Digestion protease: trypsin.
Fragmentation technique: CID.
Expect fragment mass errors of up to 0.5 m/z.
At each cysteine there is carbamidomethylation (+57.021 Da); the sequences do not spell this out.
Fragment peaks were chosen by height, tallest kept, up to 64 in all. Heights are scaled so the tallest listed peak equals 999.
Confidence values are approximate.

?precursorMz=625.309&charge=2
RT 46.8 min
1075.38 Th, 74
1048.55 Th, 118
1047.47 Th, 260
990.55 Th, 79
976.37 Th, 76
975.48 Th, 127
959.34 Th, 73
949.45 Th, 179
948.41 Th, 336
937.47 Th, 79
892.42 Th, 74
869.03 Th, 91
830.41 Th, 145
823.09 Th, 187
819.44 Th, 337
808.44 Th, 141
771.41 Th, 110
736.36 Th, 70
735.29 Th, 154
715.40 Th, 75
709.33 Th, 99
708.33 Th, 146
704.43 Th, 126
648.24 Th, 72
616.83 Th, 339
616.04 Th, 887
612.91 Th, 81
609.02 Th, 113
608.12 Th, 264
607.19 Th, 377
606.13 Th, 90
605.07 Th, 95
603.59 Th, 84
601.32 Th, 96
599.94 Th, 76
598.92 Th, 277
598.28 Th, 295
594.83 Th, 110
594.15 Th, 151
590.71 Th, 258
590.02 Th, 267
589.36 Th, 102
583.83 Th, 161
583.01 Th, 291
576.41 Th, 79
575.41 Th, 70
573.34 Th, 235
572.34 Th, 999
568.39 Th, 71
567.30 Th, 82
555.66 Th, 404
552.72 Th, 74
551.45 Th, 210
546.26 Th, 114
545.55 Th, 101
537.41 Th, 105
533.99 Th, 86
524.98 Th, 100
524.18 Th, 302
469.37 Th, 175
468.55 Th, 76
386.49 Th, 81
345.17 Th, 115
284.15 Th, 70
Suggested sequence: TTVEDMDIAVR (confidence 95%)
PTMs: none | Calculated mass: 1248.6020 Da | Matched intensity: 27% | Bond coverage: 6 of 10 | Order not fixed by the main ion series: M6-I8, A9-V10
Labelled peaks:
m/z 284.15: b3-H2O
m/z 345.17: y3
m/z 524.18: y9++
m/z 546.26: b5
m/z 616.04: prec-H2O++
m/z 704.43: y6
m/z 819.44: y7
m/z 948.41: y8
m/z 949.45: y8 13C
m/z 959.34: b9-NH3
m/z 1047.47: y9
m/z 1048.55: y9 13C
m/z 1075.38: b10